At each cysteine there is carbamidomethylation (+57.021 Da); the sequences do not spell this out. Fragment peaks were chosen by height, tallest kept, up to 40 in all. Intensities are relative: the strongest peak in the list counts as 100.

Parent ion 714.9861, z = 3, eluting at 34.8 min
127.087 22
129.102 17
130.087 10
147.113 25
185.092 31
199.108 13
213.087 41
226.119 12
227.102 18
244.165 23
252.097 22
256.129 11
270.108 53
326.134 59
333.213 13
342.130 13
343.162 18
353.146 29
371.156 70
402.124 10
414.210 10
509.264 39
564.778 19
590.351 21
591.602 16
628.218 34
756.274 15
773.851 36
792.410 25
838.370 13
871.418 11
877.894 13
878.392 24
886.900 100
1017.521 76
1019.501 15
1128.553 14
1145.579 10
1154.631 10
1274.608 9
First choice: DPGTPEN[Deamidated]GNDQPQSDKESVK
Confidence: probable, 85%
Could also be: DPGTPENGN[Deamidated]DQPQSDKESVK, unlikely, 10%
PTMs: deamidation on N7
Elemental formula: C86H135N25O39
Theoretical neutral mass: 2141.9349 Da
Error: +0.7 ppm
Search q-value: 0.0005
Order not shown by the fragments: D1-P2, N7-D10, P12-Q13, S14-D15, K16-E17, S18-V19
Fragment ions (best match):
y1-H2O 129.10
y1-NH3 130.09
y1 147.11
a2 185.09
int(TP) 199.11
b2 213.09
int(QP) 226.12
int(PE) 227.10
b3-H2O 252.10
int(PGT) 256.13
b3 270.11
y3 333.21
int(PEN[Deamidated]) 342.13
a4 343.16
b4-H2O 353.15
b4 371.16
int(N[Deamidated]GND) 402.12
y9++ 509.26
y10-NH3++ 564.78
y5 590.35
int(PEN[Deamidated]GND) 628.22
y14++ 773.85
y7 792.41
y15++ 838.37
y16-H2O++ 877.89
y16-NH3++ 878.39
y16++ 886.90
y9 1017.52
y10-NH3 1128.55
y10 1145.58

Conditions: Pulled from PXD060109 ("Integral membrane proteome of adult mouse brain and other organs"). The origin of the sample is Mus musculus. Proteins were cut into peptides with trypsin.